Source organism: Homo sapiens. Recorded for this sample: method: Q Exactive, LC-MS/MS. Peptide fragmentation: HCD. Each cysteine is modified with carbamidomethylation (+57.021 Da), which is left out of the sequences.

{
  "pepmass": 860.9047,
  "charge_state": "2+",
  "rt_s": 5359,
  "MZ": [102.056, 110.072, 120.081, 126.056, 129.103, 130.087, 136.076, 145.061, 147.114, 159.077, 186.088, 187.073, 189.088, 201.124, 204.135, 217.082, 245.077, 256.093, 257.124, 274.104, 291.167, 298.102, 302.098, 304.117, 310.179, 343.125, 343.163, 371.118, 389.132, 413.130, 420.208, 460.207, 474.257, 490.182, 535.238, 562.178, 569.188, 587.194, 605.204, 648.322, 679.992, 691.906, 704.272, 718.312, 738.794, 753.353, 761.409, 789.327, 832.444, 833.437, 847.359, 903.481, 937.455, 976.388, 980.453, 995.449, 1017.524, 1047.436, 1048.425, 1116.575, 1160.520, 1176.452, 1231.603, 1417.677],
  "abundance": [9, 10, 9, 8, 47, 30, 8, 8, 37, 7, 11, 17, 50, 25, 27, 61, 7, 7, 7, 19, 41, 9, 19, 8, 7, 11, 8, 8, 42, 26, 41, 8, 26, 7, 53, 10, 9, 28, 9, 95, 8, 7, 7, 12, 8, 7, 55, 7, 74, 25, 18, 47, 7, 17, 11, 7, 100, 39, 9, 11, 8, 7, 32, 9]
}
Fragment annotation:
y10	1017.524
y6	648.322
y8	832.444
b2	217.082
y7	761.409
y5	535.238
a2	189.088
y9	903.481
y1-H2O	129.103
int SGED	389.132
y4	420.208
y3	291.167
y1	147.114
y12	1231.603
y1-NH3	130.087
b6-H2O	587.194
y2	204.135
int GED	302.098
int ESG	274.104
int GE	187.073
b4-H2O	343.125
int NA	186.088
y11	1116.575
y14	1417.677
b6	605.204
immonium E	102.056
b3	304.117
int SG	145.061
int ED	245.077
b5	490.182
int ESG-H2O	256.093
int GE-CO	159.077
b7	704.272
int NAA	257.124
Peptide call: SESGEDVNAAILDESGK
Confidence in the match: 99%
Modified residues: none
Precursor error: +8.7 ppm
Share of listed intensity explained: 74%
Protein match: Protein disulfide-isomerase A4 (PDIA4, P13667)
Location: 468-484